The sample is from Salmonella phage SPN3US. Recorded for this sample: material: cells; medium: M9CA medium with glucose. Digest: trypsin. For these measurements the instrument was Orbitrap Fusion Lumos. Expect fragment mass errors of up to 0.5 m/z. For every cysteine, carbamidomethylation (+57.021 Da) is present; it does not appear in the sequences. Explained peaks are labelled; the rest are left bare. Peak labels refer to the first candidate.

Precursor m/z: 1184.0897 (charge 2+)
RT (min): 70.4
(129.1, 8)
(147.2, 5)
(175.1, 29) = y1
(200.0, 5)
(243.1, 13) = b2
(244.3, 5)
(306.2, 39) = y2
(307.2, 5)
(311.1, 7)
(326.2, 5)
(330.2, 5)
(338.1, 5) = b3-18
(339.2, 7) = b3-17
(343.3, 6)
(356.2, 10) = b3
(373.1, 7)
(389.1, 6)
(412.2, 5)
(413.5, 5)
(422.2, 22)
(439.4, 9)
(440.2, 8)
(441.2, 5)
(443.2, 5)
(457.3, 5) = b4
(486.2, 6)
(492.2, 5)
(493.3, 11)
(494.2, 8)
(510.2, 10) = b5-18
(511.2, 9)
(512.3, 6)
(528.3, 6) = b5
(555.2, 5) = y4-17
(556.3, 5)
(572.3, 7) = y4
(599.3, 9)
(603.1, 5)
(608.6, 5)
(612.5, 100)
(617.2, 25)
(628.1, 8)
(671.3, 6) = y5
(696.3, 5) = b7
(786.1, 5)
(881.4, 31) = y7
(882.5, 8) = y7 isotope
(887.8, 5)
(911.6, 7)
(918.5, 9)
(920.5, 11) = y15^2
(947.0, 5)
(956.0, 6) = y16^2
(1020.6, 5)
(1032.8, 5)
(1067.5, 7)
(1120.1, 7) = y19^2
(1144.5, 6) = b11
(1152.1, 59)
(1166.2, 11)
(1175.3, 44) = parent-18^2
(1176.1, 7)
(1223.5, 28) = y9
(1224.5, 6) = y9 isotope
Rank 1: QNLTAPATMTDWRPIVHEMR
Est. probability: 99%
PTMs: none; Molecular formula: C102H163N31O30S2; Mass error: +1.1 ppm; Share of listed intensity explained: 40%; Backbone bonds with an ion: 12 of 19; Residues whose order the peaks leave open: P6-A7, T8-D11, W12-R13, P14-I15, H17-E18